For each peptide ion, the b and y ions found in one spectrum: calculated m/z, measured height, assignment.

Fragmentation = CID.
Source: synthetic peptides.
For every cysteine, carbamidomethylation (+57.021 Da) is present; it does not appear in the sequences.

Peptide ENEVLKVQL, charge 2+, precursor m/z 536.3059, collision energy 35
```text
(244.093,8) b2
(260.160,17) y2
(357.195,3) b6²⁺
(359.229,21) y3
(373.135,13) b3
(406.729,7) b7²⁺
(414.763,6) y7²⁺
(470.759,77) b8²⁺
(471.785,23) y8²⁺
(472.204,15) b4
(487.324,100) y4
(585.288,20) b5
(600.408,100) y5
(699.476,33) y6
(713.383,6) b6
(812.451,24) b7
(828.519,17) y7
(940.510,12) b8
```

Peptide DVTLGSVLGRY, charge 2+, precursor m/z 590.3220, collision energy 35
```text
(182.081,8) y1
(215.103,3) b2
(316.150,6) b3
(338.182,4) y2
(395.204,27) y3
(429.234,11) b4
(432.751,4) y8²⁺
(483.274,10) y9²⁺
(486.256,15) b5
(499.785,100) b10²⁺
(508.288,32) y4
(532.809,2) y10²⁺
(573.288,13) b6
(607.356,5) y5
(672.356,6) b7
(694.388,6) y6
(751.410,41) y7
(785.440,14) b8
(842.462,2) b9
(864.494,5) y8
(965.541,5) y9
(998.563,14) b10
```

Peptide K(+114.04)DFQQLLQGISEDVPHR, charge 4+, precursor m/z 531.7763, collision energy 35
```text
(175.119,1) y1
(254.653,3) y4²⁺
(312.178,1) y2
(317.153,5) b4²⁺
(358.172,3) b2
(376.688,2) y6²⁺
(379.860,9) y10³⁺
(381.182,13) b5²⁺
(409.231,10) y3
(417.554,15) y11³⁺
(420.204,13) y7²⁺
(437.725,53) b6²⁺
(455.249,6) y12³⁺
(476.746,13) y8²⁺
(494.267,71) b7²⁺
(497.935,6) y13³⁺
(505.241,73) b3
(508.299,4) y4
(540.622,3) y14³⁺
(558.296,15) b8²⁺
(569.286,100) y10²⁺
(586.807,3) b9²⁺
(589.644,2) y15³⁺
(623.326,3) y5
(625.828,95) y11²⁺
(627.987,2) y16³⁺
(633.299,7) b4
(643.349,4) b10²⁺
(682.370,33) y12²⁺
(686.865,2) b11²⁺
(746.399,9) y13²⁺
(752.369,1) y6
(761.358,9) b5
(808.899,1) b13²⁺
(839.401,2) y7
(858.434,1) b14²⁺
(874.442,12) b6
(987.526,2) b7
```

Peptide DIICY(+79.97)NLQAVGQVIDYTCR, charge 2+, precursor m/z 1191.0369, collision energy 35
```text
(436.197,6) y3
(599.261,12) y4
(714.288,30) y5
(745.263,1) b5
(827.372,22) y6
(859.306,3) b6
(926.440,19) y7
(972.390,13) b7
(1020.439,9) y16²⁺
(1054.499,8) y8
(1076.981,7) y17²⁺
(1100.448,11) b8
(1111.520,100) y9
(1133.523,1) y18²⁺
(1171.485,16) b9
(1210.589,26) y10
(1270.554,41) b10
(1281.626,33) y11
(1327.575,5) b11
(1409.684,14) y12
(1455.634,7) b12
(1522.768,4) y13
(1554.702,14) b13
(1636.811,3) y14
(1667.786,15) b14
(1782.813,4) b15
(1879.841,1) y15
(1945.877,5) b16
```

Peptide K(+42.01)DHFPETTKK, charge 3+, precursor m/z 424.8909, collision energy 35
```text
(143.574,2) b2²⁺
(147.113,15) y1
(188.631,11) y3²⁺
(212.103,4) b3²⁺
(239.155,28) y4²⁺
(275.208,6) y2
(286.140,44) b2
(334.164,24) b5²⁺
(352.203,100) y6²⁺
(376.255,24) y3
(398.685,81) b6²⁺
(449.209,13) b7²⁺
(477.303,77) y4
(494.267,40) y8²⁺
(499.733,4) b8²⁺
(551.780,15) y9²⁺
(563.780,29) b9²⁺
(570.267,76) b4
(606.346,19) y5
(667.320,6) b5
(703.398,21) y6
(796.362,21) b6
(850.467,1) y7
(897.410,4) b7
(998.458,7) b8
```

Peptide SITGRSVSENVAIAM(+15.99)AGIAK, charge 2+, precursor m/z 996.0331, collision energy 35
```text
(302.171,7) b3
(331.234,3) y3
(388.255,17) y4
(459.293,10) y5
(515.294,3) b5
(516.259,3) b10²⁺
(537.802,24) y11²⁺
(565.794,3) b11²⁺
(602.326,3) b6
(606.328,17) y6
(657.854,10) b13²⁺
(677.365,31) y7
(693.373,17) b14²⁺
(701.394,28) b7
(738.890,7) y15²⁺
(766.891,24) b15²⁺
(788.426,24) b8
(790.449,21) y8
(802.409,24) b16²⁺
(816.941,14) y16²⁺
(830.920,21) b17²⁺
(845.451,10) y17²⁺
(861.486,24) y9
(887.462,28) b18²⁺
(895.975,24) y18²⁺
(917.469,34) b9
(922.980,31) b19²⁺
(952.517,62) y19²⁺
(960.555,48) y10
(1031.512,7) b10
(1074.598,10) y11
(1130.580,59) b11
(1201.617,48) b12
(1203.640,10) y12
(1290.672,3) y13
(1314.701,100) b13
(1385.738,38) b14
(1532.774,17) b15
(1603.811,14) b16
(1660.832,10) b17
(1773.916,17) b18
(1844.953,3) b19
```

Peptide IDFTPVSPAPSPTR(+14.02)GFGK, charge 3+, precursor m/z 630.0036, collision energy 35
```text
(229.118,6) b2
(376.187,6) b3
(432.240,5) y8²⁺
(477.234,26) b4
(480.767,4) y9²⁺
(564.812,9) y11²⁺
(608.328,5) y12²⁺
(657.862,6) y13²⁺
(673.356,1) b6
(706.388,100) y14²⁺
(756.912,17) y15²⁺
(760.388,1) b7
(830.446,35) y16²⁺
(887.960,14) y17²⁺
```

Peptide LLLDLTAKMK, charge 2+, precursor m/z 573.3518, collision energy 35
```text
(227.175,26) b2
(278.153,7) y2
(340.259,5) b3
(346.212,4) y6²⁺
(403.726,3) y7²⁺
(406.248,6) y3
(434.779,1) b8²⁺
(455.286,18) b4
(460.268,79) y8²⁺
(477.285,14) y4
(516.810,33) y9²⁺
(578.333,15) y5
(669.418,4) b6
(691.417,31) y6
(740.455,5) b7
(806.444,56) y7
(868.550,3) b8
(919.528,100) y8
(999.591,15) b9
(1032.612,3) y9
```

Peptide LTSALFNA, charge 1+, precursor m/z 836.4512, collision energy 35
```text
(351.166,7) y3
(373.208,13) b4
(464.250,15) y4
(486.292,30) b5
(535.287,4) y5
(622.320,32) y6
(633.361,73) b6
(723.367,4) y7
(747.404,100) b7
```

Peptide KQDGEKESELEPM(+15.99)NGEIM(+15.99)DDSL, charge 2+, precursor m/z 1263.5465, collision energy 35
```text
(372.188,5) b3
(558.252,5) b5
(596.223,5) y5
(686.347,5) b6
(709.307,5) y6
(815.389,7) b7
(895.371,5) y8
(902.421,9) b8
(965.939,7) b17²⁺
(1009.414,7) y9
(1031.464,16) b9
(1039.456,5) b18²⁺
(1096.970,34) b19²⁺
(1144.548,36) b10
(1154.483,45) b20²⁺
(1156.450,7) y10
(1197.999,11) b21²⁺
(1199.499,57) y21²⁺
(1253.502,32) y11
(1273.591,100) b11
```

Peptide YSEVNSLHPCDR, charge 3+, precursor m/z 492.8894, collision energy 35
```text
(175.119,2) y1
(251.103,27) b2
(274.118,1) y4²⁺
(342.648,4) y5²⁺
(380.145,5) b3
(399.190,5) y6²⁺
(442.706,8) y7²⁺
(465.719,4) b8²⁺
(479.214,6) b4
(499.727,11) y8²⁺
(547.229,17) y4
(549.261,55) y9²⁺
(613.783,100) y10²⁺
(651.775,2) b11²⁺
(657.299,46) y11²⁺
(680.289,3) b6
(684.288,6) y5
```

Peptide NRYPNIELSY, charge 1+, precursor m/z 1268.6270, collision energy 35
```text
(434.215,11) b3
(531.267,3) b4
(645.310,16) b5
(758.394,10) b6
(835.420,24) y7
(887.437,100) b7
(998.483,15) y8
(1000.521,16) b8
(1087.553,31) b9
(1154.584,15) y9
```

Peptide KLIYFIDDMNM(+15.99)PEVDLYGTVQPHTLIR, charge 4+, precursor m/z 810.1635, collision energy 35
```text
(355.270,2) b3
(368.727,2) y6²⁺
(401.287,2) y3
(432.756,2) y7²⁺
(502.335,2) y4
(504.774,1) b8²⁺
(518.334,4) b4
(532.814,2) y9²⁺
(561.325,8) y10²⁺
(580.981,2) y15³⁺
(613.332,26) y16³⁺
(627.315,5) b10²⁺
(639.394,3) y5
(642.857,14) y11²⁺
(662.344,11) y17³⁺
(665.402,6) b5
(699.399,7) y12²⁺
(700.833,35) b11²⁺
(736.446,12) y6
(744.038,6) y19³⁺
(749.359,5) b12²⁺
(756.912,26) y13²⁺
(778.486,13) b6
(782.380,10) y20³⁺
(858.417,7) y22³⁺
(863.415,4) b14²⁺
(864.505,6) y7
(870.968,7) y15²⁺
(893.513,4) b7
(907.440,4) y23³⁺
(912.773,5) b23³⁺
(919.494,100) y16²⁺
(920.928,39) b15²⁺
(946.456,5) b24³⁺
(961.795,5) y24³⁺
(963.573,7) y8
(977.470,6) b16²⁺
(984.150,4) b25³⁺
(993.012,6) y17²⁺
(999.489,5) y25³⁺
(1008.540,5) b8
(1021.845,3) b26³⁺
(1037.184,4) y26³⁺
(1050.033,7) y18²⁺
(1059.002,4) b17²⁺
(1064.621,1) y9
(1087.513,2) b18²⁺
(1115.553,4) y19²⁺
(1121.643,2) y10
(1139.581,6) b9
(1187.571,1) b20²⁺
(1230.580,1) y21²⁺
(1253.623,2) b10
(1400.659,4) b11
```